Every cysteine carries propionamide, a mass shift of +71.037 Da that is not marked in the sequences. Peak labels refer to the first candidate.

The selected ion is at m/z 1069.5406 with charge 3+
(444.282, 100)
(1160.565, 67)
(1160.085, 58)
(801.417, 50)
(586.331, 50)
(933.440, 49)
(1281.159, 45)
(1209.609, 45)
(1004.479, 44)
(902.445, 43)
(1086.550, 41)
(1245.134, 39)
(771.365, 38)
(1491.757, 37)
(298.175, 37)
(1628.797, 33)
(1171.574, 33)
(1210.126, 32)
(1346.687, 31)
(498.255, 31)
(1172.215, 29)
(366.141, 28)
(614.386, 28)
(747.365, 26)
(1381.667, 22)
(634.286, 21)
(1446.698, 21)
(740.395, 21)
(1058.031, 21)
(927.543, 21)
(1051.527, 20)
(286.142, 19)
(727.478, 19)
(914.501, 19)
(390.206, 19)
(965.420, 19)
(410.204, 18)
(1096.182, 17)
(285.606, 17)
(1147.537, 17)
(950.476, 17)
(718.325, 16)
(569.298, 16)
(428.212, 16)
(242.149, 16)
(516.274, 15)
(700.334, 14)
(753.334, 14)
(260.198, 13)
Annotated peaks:
242.149 → internal-AAV
298.175 → b3-H2O
444.282 → y4
498.255 → b5-H2O
516.274 → b5
586.331 → y11-H2O²⁺
614.386 → y6
700.334 → b7-H2O
727.478 → y7
771.365 → b8-H2O
927.543 → y9
1058.031 → y20²⁺
1086.550 → y21²⁺
1160.085 → y22²⁺
1209.609 → y23²⁺
1245.134 → y24²⁺
1381.667 → y27²⁺
1491.757 → y14
1628.797 → y15
Possible identities:
* TTIEAMAAVFGGTQSLHTNSFDEALGLPTVK, good, 90%
Formula: C141H224N36O47S
Monoisotopic mass: 3205.5965 Da
Precursor error: +1.1 ppm
Matched intensity: 45%
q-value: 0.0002
Protein match: Methylmalonyl-CoA mutase, mitochondrial (MMUT, Q9GK13)
Order taken from the database: T1-E4, M6-A7, G12-L16, T18-D22, E23-A24, G26-L27, P28-K31

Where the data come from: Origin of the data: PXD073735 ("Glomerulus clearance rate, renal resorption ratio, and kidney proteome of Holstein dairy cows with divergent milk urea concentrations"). The sample under study is from Bos taurus. Recorded for this sample: strain: German Holstein; material: kidney cortex and medulla; medium: total mixed ration, 15% crude protein. Proteins were subjected to digestion with trypsin. The experiment used Q Exactive HF as its mass spectrometer.